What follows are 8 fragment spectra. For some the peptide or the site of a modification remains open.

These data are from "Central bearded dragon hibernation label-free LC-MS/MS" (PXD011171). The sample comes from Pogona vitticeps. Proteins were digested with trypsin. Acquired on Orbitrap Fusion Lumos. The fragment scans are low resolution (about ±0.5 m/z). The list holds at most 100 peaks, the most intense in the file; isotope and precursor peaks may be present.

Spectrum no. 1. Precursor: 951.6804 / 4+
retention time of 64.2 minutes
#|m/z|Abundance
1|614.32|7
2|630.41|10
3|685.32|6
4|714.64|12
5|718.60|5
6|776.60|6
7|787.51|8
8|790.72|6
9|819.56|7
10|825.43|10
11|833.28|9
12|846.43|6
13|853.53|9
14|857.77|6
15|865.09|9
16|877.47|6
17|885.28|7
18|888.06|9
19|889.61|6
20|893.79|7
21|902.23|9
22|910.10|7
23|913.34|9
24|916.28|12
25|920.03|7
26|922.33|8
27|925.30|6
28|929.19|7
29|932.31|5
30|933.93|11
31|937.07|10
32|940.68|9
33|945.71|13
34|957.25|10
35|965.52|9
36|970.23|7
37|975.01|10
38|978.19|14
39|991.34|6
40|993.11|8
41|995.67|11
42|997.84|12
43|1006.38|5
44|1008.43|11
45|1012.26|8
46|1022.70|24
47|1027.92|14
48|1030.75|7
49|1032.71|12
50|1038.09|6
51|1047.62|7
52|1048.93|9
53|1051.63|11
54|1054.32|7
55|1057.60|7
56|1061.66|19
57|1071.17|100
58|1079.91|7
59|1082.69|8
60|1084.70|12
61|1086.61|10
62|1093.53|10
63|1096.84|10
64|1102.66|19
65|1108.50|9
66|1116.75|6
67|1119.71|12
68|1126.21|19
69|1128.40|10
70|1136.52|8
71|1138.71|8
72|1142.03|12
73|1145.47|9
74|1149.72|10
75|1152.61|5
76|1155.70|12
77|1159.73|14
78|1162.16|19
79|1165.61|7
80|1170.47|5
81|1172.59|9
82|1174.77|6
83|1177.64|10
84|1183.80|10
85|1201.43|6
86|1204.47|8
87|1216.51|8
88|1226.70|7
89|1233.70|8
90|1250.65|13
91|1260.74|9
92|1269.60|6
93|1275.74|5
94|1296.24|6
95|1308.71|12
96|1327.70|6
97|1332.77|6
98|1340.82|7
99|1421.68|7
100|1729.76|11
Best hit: none found

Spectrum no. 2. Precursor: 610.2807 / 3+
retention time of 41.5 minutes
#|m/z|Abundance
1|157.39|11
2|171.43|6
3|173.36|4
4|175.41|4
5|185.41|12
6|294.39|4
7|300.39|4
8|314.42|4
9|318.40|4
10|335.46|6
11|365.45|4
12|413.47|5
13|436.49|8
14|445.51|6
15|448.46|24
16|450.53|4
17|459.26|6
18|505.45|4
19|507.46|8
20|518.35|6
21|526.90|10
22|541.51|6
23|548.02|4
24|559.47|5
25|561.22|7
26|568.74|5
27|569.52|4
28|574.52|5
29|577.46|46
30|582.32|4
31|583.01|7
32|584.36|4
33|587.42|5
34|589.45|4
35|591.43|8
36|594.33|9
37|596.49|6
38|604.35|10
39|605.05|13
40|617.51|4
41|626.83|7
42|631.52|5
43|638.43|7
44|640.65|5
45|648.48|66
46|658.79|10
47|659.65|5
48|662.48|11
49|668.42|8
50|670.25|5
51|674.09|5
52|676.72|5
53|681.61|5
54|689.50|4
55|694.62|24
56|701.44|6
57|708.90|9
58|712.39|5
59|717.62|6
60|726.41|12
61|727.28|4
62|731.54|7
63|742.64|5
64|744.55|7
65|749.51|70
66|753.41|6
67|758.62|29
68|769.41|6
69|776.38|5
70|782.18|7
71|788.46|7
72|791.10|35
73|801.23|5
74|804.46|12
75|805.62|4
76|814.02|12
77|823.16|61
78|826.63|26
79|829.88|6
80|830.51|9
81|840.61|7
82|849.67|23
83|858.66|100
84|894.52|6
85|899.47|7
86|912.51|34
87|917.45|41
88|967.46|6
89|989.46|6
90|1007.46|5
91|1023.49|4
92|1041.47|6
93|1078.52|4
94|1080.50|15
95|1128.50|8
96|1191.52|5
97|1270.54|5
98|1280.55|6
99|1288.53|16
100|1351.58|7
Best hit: LGGNAKC[+57.0215]SEYTAEIC[+57.0215]R
Certainty: 99%
Next best: nothing close
Mass error: -2.2 ppm
Cleavages seen: 11 of 15
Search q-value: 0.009
Peak annotations:
| m/z | ion |
|---|---|
| 448.46 | y3+ +IC[+57.0215]R |
| 577.46 | y4+ +E |
| 648.48 | y5+ +A |
| 749.51 | y6+ +T |
| 912.51 | y7+ +Y |
| 1041.47 | y8+ +E |
| 1128.50 | y9+ +S |
| 1288.53 | y10+ +C[+57.0215] |
| 708.90 | y11++ +K |
| 744.55 | y12++ +A |
| 858.66 | y15++ +GGN |
| 541.51 | b6+ |
| 701.44 | b7+ +C[+57.0215] |
| 788.46 | b8+ +S |
| 917.45 | b9+ +E |
| 1080.50 | b10+ +Y |
| 591.43 | b11++ +T |
| 731.54 | y6-H2O+ |
| 894.52 | y7-H2O+ |
| 849.67 | y15-H2O++ |
| 604.35 | prec-H2O+++ |

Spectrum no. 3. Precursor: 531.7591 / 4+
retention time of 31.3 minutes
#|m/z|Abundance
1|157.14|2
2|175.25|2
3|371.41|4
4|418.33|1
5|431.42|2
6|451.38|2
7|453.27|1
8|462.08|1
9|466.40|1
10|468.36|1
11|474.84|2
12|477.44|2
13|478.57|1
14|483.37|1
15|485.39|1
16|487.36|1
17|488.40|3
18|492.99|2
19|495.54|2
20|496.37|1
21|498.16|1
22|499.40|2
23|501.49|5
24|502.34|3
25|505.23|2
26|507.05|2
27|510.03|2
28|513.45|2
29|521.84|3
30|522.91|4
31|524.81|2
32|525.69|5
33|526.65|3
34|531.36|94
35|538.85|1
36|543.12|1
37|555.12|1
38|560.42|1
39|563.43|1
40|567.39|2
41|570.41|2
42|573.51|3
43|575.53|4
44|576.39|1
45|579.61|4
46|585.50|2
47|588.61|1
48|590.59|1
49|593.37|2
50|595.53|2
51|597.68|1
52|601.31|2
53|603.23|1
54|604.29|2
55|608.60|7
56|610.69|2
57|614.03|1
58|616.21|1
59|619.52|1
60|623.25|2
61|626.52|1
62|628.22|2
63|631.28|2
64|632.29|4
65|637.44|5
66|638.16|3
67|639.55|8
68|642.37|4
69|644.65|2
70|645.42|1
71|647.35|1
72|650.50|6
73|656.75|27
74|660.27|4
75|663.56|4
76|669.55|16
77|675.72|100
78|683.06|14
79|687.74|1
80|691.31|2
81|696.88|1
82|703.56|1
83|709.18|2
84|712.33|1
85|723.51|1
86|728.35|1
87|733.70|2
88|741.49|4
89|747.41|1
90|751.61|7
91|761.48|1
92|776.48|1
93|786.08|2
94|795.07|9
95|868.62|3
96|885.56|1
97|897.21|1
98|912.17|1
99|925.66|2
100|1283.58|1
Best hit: VGGSSFSHSGASSPHPAAGNRR via the M+1 peak
Certainty: 99%
Next best: nothing close
Cleavages seen: 8 of 21
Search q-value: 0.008
Peak annotations:
| m/z | ion |
|---|---|
| 741.49 | y7+ |
| 575.53 | y11++ |
| 639.55 | y13++ +GA |
| 751.61 | y15++ +HS |
| 795.07 | y16++ +S |
| 868.62 | y17++ +F |
| 656.75 | y20+++ +GSS |
| 675.72 | y21+++ +G |
| 669.55 | y21-H2O+++ |
| 604.29 | b7-H2O+ |
| 683.06 | y14++ or b15-H2O++ |

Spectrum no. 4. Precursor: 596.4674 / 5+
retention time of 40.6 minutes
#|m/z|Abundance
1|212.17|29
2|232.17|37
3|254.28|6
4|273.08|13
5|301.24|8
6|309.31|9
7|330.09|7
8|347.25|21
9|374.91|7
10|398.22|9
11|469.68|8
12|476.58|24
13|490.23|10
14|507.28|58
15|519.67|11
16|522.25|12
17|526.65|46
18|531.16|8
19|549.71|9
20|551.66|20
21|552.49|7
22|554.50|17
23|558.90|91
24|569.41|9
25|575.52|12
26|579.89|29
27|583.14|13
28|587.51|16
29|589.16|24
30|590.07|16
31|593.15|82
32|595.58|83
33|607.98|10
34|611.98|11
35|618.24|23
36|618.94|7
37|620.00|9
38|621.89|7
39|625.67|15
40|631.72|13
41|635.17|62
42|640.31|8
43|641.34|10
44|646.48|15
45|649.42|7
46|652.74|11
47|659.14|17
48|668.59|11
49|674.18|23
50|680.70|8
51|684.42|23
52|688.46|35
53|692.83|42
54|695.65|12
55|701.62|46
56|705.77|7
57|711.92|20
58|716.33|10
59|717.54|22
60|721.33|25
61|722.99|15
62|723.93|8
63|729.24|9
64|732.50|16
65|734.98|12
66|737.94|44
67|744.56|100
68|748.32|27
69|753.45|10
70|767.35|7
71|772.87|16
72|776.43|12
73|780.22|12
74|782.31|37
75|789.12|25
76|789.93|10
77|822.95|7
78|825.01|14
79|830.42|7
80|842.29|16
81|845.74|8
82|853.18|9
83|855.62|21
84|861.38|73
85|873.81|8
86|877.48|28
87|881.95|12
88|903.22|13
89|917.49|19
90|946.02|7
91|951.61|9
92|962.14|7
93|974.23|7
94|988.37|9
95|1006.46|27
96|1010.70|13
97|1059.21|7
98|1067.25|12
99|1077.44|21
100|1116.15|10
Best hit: PNWGGGAKC[+57.0215]GAC[+57.0215]GKTVYHAEEIQC[+57.0215]N[+0.9840]GR
Certainty: 98%
Next best: nothing close
Mass error: -0.4 ppm
Cleavages seen: 16 of 26
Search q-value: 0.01
Peak annotations:
| m/z | ion |
|---|---|
| 232.17 | y2+ +GR |
| 347.25 | y3+ +N[+0.9840] |
| 507.28 | y4+ +C[+57.0215] |
| 254.28 | y4++ |
| 635.17 | y5+ +Q |
| 748.32 | y6+ +I |
| 374.91 | y6++ |
| 877.48 | y7+ +E |
| 1006.46 | y8+ +E |
| 1077.44 | y9+ +A |
| 607.98 | y10++ +H |
| 526.65 | y13+++ +TVY |
| 881.95 | y15++ +GK |
| 962.14 | y16++ +C[+57.0215] |
| 737.94 | y19+++ +C[+57.0215]GA |
| 861.38 | y24+++ |
| 212.17 | b2+ +PN |
| 398.22 | b3+ +W |
| 640.31 | b7+ |
| 951.61 | b18++ |
| 1116.15 | b21++ +AEE |
| 744.56 | b21+++ |
| 782.31 | b22+++ +I |
| 330.09 | y3-NH3+ |
| 490.23 | y4-NH3+ |
| 618.24 | y5-NH3+ |
| 569.41 | b6+ or y14+++ |
| 701.62 | b14++ or b20+++ |
| 593.15 | prec-H2O^5 |

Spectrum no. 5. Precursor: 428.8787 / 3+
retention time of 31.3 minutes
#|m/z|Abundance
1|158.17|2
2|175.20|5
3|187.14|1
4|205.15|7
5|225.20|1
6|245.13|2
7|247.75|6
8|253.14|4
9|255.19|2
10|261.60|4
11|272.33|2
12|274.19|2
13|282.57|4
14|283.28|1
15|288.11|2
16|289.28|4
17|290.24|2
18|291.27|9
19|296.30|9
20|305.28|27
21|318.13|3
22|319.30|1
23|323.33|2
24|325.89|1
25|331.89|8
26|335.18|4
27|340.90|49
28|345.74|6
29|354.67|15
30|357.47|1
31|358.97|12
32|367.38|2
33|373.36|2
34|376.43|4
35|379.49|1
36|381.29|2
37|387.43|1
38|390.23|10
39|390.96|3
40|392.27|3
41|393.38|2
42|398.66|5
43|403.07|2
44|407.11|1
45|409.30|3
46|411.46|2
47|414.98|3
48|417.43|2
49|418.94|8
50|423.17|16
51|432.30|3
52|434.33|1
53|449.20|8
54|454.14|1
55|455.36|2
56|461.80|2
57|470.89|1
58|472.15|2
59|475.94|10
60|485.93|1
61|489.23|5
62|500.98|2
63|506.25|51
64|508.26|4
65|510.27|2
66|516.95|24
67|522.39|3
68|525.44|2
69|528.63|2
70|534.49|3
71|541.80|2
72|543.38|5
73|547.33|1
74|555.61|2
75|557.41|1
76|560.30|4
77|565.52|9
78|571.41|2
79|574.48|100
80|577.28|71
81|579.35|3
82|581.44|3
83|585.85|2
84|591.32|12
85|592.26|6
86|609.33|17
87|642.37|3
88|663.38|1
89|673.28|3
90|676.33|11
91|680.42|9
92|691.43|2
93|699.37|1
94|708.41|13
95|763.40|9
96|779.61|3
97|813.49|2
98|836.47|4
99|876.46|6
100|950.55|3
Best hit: HDRLSVAGNC[+57.0215]R
Certainty: 99%
Next best: nothing close
Mass error: -0.8 ppm
Cleavages seen: 10 of 10
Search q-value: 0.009
Peak annotations:
| m/z | ion |
|---|---|
| 175.20 | y1+ +R |
| 335.18 | y2+ +C[+57.0215] |
| 449.20 | y3+ +N |
| 506.25 | y4+ +G |
| 577.28 | y5+ +A |
| 289.28 | y5++ |
| 676.33 | y6+ +V |
| 763.40 | y7+ +S |
| 876.46 | y8+ +L |
| 516.95 | y9++ +R |
| 574.48 | y10++ +D |
| 253.14 | b2+ +HD |
| 409.30 | b3+ +R |
| 205.15 | b3++ |
| 522.39 | b4+ +L |
| 609.33 | b5+ +S |
| 305.28 | b5++ |
| 708.41 | b6+ +V |
| 354.67 | b6++ |
| 390.23 | b7++ +A |
| 836.47 | b8+ +G |
| 418.94 | b8++ |
| 950.55 | b9+ +N |
| 475.94 | b9++ |
| 318.13 | y2-NH3+ |
| 489.23 | y4-NH3+ |
| 565.52 | y10-H2O++ |
| 591.32 | b5-H2O+ |
| 296.30 | b5-H2O++ |
| 680.42 | a6+ |
| 423.17 | prec-H2O+++ |

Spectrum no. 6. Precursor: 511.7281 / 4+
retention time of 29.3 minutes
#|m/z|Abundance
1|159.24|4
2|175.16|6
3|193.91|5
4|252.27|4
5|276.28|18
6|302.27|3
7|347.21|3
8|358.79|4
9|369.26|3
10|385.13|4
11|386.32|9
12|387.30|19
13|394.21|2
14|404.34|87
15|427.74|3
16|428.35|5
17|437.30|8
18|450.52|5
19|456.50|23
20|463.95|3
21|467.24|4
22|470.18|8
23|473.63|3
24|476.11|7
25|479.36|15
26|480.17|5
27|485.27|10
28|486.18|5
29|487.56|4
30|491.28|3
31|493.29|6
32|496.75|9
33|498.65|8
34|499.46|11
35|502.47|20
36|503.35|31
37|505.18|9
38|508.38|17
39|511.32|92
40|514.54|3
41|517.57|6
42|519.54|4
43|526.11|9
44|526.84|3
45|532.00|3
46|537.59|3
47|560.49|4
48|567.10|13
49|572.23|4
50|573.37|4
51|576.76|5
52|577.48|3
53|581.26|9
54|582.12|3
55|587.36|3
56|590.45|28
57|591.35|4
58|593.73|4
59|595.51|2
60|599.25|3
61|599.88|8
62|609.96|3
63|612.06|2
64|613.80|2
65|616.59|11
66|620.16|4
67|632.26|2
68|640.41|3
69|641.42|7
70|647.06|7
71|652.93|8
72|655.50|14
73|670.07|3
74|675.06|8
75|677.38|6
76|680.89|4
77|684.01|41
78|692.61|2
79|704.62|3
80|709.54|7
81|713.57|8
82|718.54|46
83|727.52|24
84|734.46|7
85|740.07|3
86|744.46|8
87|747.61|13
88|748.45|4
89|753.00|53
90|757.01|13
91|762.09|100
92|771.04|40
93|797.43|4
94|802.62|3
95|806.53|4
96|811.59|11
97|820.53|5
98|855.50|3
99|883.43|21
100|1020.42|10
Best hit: SC[+57.0215]DRINHHC[+57.0215]EGSSVQTR via the M+1 peak
Certainty: 99%
Next best: nothing close
Cleavages seen: 11 of 16
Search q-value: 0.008
Peak annotations:
| m/z | ion |
|---|---|
| 175.16 | y1+ +R |
| 276.28 | y2+ +T |
| 404.34 | y3+ +Q |
| 503.35 | y4+ +V |
| 590.45 | y5+ +S |
| 677.38 | y6+ +S |
| 734.46 | y7+ +G |
| 652.93 | y16+++ |
| 632.26 | b5+ |
| 883.43 | b7+ +NH |
| 1020.42 | b8+ +H |
| 655.50 | b10++ +C[+57.0215]E |
| 437.30 | b10+++ |
| 684.01 | b11++ +G |
| 456.50 | b11+++ |
| 727.52 | b12++ +S |
| 771.04 | b13++ +S |
| 386.32 | y3-H2O+ |
| 387.30 | y3-NH3+ |
| 573.37 | y5-NH3+ |
| 718.54 | b12-H2O++ |
| 762.09 | b13-H2O++ |
| 811.59 | b14-H2O++ |
| 485.27 | y4-H2O+ or b12+++ |
| 591.35 | y5+ 13C |

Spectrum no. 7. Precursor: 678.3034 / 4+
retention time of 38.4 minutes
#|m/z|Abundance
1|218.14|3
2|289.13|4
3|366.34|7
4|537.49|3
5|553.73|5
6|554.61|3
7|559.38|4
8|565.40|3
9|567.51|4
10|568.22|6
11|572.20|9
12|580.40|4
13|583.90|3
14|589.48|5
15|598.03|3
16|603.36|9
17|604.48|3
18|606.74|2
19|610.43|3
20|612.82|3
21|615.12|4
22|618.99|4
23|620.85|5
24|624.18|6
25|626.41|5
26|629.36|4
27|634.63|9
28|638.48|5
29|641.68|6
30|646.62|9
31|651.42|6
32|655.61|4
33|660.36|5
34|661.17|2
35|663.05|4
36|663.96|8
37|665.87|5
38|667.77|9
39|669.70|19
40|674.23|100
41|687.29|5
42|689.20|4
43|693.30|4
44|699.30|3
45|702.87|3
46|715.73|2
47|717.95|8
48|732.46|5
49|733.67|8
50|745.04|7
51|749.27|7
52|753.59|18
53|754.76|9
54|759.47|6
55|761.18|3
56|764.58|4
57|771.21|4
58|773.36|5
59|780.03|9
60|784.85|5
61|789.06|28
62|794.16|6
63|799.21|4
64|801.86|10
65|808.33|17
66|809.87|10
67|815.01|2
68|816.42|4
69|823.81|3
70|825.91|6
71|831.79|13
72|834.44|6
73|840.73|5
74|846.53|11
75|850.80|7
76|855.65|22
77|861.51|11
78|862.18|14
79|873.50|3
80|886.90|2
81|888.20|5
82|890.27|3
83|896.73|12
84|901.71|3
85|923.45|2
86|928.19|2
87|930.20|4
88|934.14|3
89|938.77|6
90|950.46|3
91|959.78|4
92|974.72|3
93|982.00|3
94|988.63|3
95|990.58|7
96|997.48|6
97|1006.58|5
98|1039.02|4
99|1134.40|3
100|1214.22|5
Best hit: C[+57.0215]GAC[+57.0215]GKTVYHAEEIQC[+57.0215]N[+0.9840]GRSFHK
Certainty: 95%
Next best: nothing close
Mass error: -0.0 ppm
Cleavages seen: 10 of 22
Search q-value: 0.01
Peak annotations:
| m/z | ion |
|---|---|
| 846.53 | y7+ |
| 1006.58 | y8+ +C[+57.0215] |
| 753.59 | y12++ |
| 572.20 | y14+++ +HA |
| 808.33 | y20+++ |
| 831.79 | y21+++ +A |
| 218.14 | b2+ +C[+57.0215]G |
| 289.13 | b3+ +A |
| 834.44 | b8+ |
| 997.48 | b9+ +Y |
| 603.36 | b11++ +HA |
| 667.77 | b12++ +E |
| 809.87 | b21+++ |
| 855.65 | b22+++ +H |
| 780.03 | b14-H2O++ or y13-H2O++ |
| 789.06 | y13++ or b14++ |

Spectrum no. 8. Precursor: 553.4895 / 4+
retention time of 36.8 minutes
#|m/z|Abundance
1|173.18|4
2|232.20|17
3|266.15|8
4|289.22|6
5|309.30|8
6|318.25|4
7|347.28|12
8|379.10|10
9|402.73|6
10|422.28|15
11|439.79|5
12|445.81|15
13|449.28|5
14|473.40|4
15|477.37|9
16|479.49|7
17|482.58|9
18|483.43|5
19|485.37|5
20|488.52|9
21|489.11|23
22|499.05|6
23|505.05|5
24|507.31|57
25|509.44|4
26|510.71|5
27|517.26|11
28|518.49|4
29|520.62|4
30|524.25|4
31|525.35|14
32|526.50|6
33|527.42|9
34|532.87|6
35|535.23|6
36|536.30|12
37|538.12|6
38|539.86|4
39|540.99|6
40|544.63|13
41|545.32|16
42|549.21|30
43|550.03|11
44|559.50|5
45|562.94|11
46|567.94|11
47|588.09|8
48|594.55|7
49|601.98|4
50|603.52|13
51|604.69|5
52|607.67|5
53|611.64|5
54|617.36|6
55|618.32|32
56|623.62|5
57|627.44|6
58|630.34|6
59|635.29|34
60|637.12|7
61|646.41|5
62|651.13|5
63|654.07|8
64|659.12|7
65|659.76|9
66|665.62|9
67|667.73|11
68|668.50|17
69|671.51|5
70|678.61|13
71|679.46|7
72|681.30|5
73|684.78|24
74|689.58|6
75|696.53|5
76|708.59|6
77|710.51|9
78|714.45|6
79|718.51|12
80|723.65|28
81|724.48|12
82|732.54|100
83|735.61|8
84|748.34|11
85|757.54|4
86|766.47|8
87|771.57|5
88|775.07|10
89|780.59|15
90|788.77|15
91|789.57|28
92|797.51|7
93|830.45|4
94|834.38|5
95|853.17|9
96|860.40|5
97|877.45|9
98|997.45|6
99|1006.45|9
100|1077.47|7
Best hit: C[+57.0215]GAC[+57.0215]GKTVYHAEEIQC[+57.0215]N[+0.9840]GR
Certainty: 99%
Next best: nothing close
Mass error: -0.6 ppm
Cleavages seen: 13 of 18
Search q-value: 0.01
Peak annotations:
| m/z | ion |
|---|---|
| 232.20 | y2+ +GR |
| 347.28 | y3+ +N[+0.9840] |
| 507.31 | y4+ +C[+57.0215] |
| 635.29 | y5+ +Q |
| 748.34 | y6+ +I |
| 877.45 | y7+ +E |
| 1006.45 | y8+ +E |
| 1077.47 | y9+ +A |
| 689.58 | y11++ +YH |
| 789.57 | y13++ +TV |
| 665.62 | y17+++ |
| 289.22 | b3+ +C[+57.0215]GA |
| 449.28 | b4+ +C[+57.0215] |
| 834.38 | b8+ |
| 567.94 | b10++ +YH |
| 379.10 | b10+++ |
| 603.52 | b11++ +A |
| 667.73 | b12++ +E |
| 445.81 | b12+++ |
| 732.54 | b13++ +E |
| 853.17 | b15++ +IQ |
| 618.32 | y5-NH3+ |
| 549.21 | prec-H2O++++ |